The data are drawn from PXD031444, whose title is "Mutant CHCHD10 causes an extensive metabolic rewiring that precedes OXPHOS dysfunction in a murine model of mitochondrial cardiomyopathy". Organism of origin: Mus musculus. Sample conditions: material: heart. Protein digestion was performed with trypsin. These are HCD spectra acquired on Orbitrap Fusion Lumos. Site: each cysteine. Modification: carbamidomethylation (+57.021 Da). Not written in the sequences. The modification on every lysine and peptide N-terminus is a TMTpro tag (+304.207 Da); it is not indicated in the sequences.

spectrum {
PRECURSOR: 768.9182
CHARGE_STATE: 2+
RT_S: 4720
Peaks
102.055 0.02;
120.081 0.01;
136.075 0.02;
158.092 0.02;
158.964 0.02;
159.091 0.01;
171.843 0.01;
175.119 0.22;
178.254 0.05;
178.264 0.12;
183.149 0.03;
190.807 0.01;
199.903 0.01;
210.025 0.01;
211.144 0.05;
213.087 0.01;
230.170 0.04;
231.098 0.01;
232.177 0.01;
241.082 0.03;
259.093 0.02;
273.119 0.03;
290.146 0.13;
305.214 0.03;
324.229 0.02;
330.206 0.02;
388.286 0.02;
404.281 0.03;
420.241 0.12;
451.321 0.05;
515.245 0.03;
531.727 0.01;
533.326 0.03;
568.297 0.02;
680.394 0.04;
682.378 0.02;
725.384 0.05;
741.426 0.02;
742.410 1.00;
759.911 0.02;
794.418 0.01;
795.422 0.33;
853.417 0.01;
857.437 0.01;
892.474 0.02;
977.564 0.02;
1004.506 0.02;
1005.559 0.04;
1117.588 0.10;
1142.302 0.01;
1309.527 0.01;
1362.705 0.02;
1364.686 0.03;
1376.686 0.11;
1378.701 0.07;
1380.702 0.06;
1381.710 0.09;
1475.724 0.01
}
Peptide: DLFDPIIQ(deam)DR
P(correct): 98%
Other contenders: n/a
PTMs: deamidation on Q8
Elemental formula: C63[13C]7H110N14[15N]2O22
Explained intensity: 71%
Source protein: Creatine kinase M-type (Ckm, P07310)
Location: 87-96
Precursor neutral mass: 1535.822 Da
Residues the ladder does not order: I7-Q8
Peak annotations:
120.081 → imm(F)
158.092 → y1-NH3+
175.119 → y1+
183.149 → int(PI-CO)
211.144 → int(PI)
213.087 → int(DP)
273.119 → y2-NH3+
290.146 → y2+
305.214 → whole tag
324.229 → int(PII)
420.241 → b1+
515.245 → y4-NH3+
533.326 → b2+
568.297 → int(PIIQ(deam)D)
680.394 → b3+
725.384 → y6-NH3+
742.410 → y6+
759.911 → precursor-H2O++
795.422 → b4+
857.437 → y7+
892.474 → b5+
977.564 → a6+
1004.506 → y8+
1005.559 → b6+
1117.588 → y9+
1362.705 → b9+